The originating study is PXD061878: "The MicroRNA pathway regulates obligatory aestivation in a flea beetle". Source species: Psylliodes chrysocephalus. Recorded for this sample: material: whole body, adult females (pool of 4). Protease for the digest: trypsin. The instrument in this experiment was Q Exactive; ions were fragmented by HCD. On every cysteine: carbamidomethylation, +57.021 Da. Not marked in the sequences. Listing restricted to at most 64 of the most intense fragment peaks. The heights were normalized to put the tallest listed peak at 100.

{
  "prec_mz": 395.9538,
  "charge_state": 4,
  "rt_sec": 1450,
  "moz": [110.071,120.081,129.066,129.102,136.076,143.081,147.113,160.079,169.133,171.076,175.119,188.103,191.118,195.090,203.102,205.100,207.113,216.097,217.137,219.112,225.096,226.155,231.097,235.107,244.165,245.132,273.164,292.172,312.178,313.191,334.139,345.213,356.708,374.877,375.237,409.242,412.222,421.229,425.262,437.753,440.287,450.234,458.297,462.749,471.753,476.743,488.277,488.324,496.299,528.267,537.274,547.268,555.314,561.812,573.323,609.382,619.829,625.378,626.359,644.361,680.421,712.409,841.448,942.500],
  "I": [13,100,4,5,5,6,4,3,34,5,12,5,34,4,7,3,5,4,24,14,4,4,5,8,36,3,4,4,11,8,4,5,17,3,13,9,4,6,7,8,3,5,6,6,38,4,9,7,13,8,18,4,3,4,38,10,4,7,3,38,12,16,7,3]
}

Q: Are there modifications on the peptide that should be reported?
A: The answer is no.

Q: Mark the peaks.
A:
* 175.119 = y1 +R
* 312.178 = y2 +H
* 425.262 = y3 +L
* 496.299 = y4 +A
* 609.382 = y5 +L
* 680.421 = y6 +A
* 409.242 = y7 2+ +H
* 273.164 = y7 3+
* 437.753 = y8 2+ +G
* 292.172 = y8 3+
* 488.277 = y9 2+ +T
* 561.812 = y10 2+ +F
* 374.877 = y10 3+
* 216.097 = b2 +NT
* 188.103 = a2
* 110.071 = imm H
* 120.081 = imm F

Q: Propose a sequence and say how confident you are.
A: NTQDFTGHALALHR
Conf.: 0.99
Alternatives: none
Probable co-eluting peptide: LMTESHISLR/3 at m/z 396.22, with b2 245.132, y3 375.237, y5 625.378, y6 712.409, y7 841.448, y8 942.500